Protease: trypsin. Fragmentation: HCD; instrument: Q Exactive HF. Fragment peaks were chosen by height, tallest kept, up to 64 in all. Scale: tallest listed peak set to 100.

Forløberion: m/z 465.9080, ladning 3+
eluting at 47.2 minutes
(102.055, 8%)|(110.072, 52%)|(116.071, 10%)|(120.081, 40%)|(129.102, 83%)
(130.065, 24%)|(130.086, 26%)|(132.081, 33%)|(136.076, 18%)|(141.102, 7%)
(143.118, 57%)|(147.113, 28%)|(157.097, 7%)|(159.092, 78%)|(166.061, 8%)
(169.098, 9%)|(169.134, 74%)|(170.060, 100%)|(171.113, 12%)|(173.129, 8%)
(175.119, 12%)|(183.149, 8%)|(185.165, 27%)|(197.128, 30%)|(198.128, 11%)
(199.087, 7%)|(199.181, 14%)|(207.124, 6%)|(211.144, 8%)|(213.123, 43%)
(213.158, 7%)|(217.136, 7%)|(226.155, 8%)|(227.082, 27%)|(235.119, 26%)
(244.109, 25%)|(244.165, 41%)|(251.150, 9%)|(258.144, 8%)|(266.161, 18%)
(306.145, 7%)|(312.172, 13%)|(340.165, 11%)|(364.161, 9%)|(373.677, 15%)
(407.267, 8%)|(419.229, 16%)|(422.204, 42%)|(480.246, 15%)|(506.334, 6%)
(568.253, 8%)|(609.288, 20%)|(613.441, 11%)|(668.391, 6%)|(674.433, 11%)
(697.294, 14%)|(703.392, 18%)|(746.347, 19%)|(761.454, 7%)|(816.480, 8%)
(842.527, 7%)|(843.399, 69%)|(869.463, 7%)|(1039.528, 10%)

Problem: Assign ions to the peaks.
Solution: 102.06 [Imm-E] | 110.07 [Imm-H] | 120.08 [Imm-F] | 129.10 [y1-H2O] | 130.09 [y1-NH3] | 147.11 [y1] | 159.09 [Imm-W] | 244.11 [b2] | 258.14 [y2-H2O] | 364.16 [PHE internal] | 373.68 [y6++] | 407.27 [IPVP internal] | 422.20 [y7++] | 480.25 [y4] | 568.25 [PHEGF internal] | 609.29 [y5] | 697.29 [PHEGFE internal] | 746.35 [y6] | 843.40 [y7] | 1039.53 [y9]

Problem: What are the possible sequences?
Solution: {"WGIPVPHEGFEK": "99%"}

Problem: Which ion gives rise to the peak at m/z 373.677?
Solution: The peak at m/z 373.677 is the ion y6++, which here means the last 6 residues (HEGFEK), charge 2+.

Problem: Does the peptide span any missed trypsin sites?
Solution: Zero missed sites.

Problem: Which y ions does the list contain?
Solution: y1, y4, y5, y6, y7 and y9.